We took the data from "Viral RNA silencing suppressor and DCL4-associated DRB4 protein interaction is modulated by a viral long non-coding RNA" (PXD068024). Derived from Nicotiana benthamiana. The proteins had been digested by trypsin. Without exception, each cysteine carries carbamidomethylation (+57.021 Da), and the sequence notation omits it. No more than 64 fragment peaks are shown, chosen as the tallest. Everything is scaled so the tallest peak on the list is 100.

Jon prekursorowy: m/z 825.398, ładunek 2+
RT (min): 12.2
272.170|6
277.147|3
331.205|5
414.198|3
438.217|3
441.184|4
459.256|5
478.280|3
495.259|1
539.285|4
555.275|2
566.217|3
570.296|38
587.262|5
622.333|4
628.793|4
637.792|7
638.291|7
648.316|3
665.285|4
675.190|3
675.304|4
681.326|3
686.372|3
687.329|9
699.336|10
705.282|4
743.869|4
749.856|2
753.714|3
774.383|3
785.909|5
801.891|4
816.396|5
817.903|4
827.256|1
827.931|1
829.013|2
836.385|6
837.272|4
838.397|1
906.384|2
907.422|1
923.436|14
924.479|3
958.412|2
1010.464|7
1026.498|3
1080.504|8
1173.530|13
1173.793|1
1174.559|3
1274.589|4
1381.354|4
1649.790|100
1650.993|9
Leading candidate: YLVTYSSHEPSNPR
Reliability: 99%
Runners-up: nothing close
Elemental formula: C73H108N20O24 | Matched intensity: 70% | Backbone bonds with an ion: 10 of 13 | Order taken from the database: P10-N12, P13-R14
Interpreted peaks:
272.170 y2+
459.256 b4-H2O+
570.296 y5+
587.262 y10++
622.333 b5-H2O+
628.793 y11-H2O++
637.792 y11++
638.291 y11++ isotope
681.326 y6-H2O+
687.329 y12++
699.336 y6+
743.869 y13++
816.396 prec-H2O++
836.385 y7+
923.436 y8+
1010.464 y9+
1080.504 b9+
1173.530 y10+
1274.589 y11+
1649.790 prec+